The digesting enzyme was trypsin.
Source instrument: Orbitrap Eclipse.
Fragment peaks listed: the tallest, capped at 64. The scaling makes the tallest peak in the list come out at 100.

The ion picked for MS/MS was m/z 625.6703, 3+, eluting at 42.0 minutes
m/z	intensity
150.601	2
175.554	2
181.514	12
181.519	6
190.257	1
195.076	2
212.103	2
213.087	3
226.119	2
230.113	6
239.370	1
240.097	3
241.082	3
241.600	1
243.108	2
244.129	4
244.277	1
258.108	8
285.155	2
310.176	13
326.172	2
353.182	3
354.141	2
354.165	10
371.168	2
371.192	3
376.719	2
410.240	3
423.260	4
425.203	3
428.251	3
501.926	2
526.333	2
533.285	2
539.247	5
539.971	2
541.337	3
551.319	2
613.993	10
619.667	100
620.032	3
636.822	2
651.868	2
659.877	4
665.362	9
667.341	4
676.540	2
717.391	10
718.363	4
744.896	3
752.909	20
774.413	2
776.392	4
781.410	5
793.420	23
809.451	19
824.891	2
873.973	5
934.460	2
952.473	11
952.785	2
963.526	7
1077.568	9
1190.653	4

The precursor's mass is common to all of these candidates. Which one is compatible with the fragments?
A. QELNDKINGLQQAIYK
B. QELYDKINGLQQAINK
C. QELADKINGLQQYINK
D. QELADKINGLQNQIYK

The answer is D. Series b and y, matched ions: 7 for A, 5 for B, 12 for C and 15 for D.

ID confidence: 0.99
Marked peaks:
  619.667 precursor-H2O³⁺
  793.420 y6
  752.909 y13²⁺
  809.451 y14²⁺
  310.176 y2
  952.473 b9-NH3
  354.165 b3-NH3
  717.391 y12²⁺
  665.362 y5
  1077.568 y9
  258.108 b2
  963.526 y8
  230.113 a2
  781.410 b7-NH3
  539.247 b5-H2O
  873.973 y15²⁺
  776.392 y6-NH3
  659.877 y11²⁺
  667.341 b6-H2O
  1190.653 y10
  244.129 int(DK)
  423.260 y3
  718.363 b13-NH3²⁺
  371.192 b3
  353.182 b3-H2O
  240.097 b2-H2O
  241.082 b2-NH3
  428.251 int(LADK)
  425.203 b4-NH3
  774.413 b14-H2O²⁺
  539.971 y14³⁺
  285.155 int(ING)
  551.319 y4
  371.168 int(QNQ)
  533.285 b10-NH3²⁺
  243.108 int(QN)